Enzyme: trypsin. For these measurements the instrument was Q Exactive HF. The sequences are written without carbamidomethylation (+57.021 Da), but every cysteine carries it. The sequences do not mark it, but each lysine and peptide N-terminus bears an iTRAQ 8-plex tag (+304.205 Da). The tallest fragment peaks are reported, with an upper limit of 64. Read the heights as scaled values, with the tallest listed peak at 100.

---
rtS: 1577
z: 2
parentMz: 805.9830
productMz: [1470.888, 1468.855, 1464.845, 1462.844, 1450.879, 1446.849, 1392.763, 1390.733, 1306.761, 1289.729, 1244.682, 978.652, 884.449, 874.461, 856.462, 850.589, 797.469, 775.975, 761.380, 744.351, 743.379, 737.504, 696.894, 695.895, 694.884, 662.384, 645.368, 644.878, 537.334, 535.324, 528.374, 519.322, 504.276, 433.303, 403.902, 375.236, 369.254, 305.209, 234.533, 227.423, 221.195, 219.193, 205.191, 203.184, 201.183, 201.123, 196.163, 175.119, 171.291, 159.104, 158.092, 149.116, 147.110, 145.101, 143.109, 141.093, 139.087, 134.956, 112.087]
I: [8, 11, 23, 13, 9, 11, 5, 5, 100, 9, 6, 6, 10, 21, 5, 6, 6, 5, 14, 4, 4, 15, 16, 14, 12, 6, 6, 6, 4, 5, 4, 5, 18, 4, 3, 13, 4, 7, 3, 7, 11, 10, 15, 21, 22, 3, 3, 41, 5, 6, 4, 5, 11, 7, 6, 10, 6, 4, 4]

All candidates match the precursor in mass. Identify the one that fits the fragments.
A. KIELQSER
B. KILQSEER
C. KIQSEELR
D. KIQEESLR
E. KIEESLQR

Candidate D: KIQEESLR.

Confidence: almost certain
Annotated peaks: 112.087 (imm(R-NH3)) | 158.092 (y1-NH3+) | 175.119 (y1+) | 201.123 (int. SL) | 375.236 (y3+) | 504.276 (y4+) | 662.384 (b6++) | 737.504 (b1+) | 743.379 (y6-H2O+) | 744.351 (y6-NH3+) | 761.380 (y6+) | 797.469 (parent-NH3++) | 850.589 (b2+) | 856.462 (y7-H2O+) | 874.461 (y7+) | 978.652 (b3+) | 1306.761 (b6-NH3+)